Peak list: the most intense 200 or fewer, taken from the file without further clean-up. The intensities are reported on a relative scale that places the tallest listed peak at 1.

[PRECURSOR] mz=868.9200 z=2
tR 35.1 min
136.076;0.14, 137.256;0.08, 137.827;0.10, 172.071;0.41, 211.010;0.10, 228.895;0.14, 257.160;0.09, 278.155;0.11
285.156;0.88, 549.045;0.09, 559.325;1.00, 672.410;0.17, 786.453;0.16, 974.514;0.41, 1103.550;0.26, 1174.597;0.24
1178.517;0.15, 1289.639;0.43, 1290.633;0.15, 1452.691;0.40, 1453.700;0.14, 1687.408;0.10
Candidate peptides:
#1 NGLYDAEGMNIPALMK, near certain, 99%
Modified residues: none; Mass error: -1.1 ppm; Share of listed intensity explained: 89%; Protein match: Glutamate dehydrogenase (CPZ25_017985, A0A4P9CEG8); Residues: 244-259; Taxon: Eubacterium maltosivorans; Precursor neutral mass: 1735.825 Da; Order not shown by the fragments: N1-G2, G8-M9, P12-L14, M15-K16
Labelled peaks:
Imm-Y: 136.076
b2: 172.071
a3: 257.160
y2: 278.155
b3: 285.156
y5: 559.325
y6: 672.410
y7: 786.453
y9: 974.514
y10: 1103.550
y11: 1174.597
b11: 1178.517
y12: 1289.639
y12 isotope: 1290.633
y13: 1452.691
y13 isotope: 1453.700

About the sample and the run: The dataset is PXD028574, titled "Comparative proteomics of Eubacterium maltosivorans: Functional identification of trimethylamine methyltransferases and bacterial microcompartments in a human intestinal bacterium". Organism of origin: Eubacterium maltosivorans. The sample: material: cells; medium: basal medium with 2.5 g/L peptone and 2.5 g/L yeast extract; time: late exponential phase. Protease: trypsin. Spectra were recorded on Orbitrap Exploris 480 using HCD fragmentation.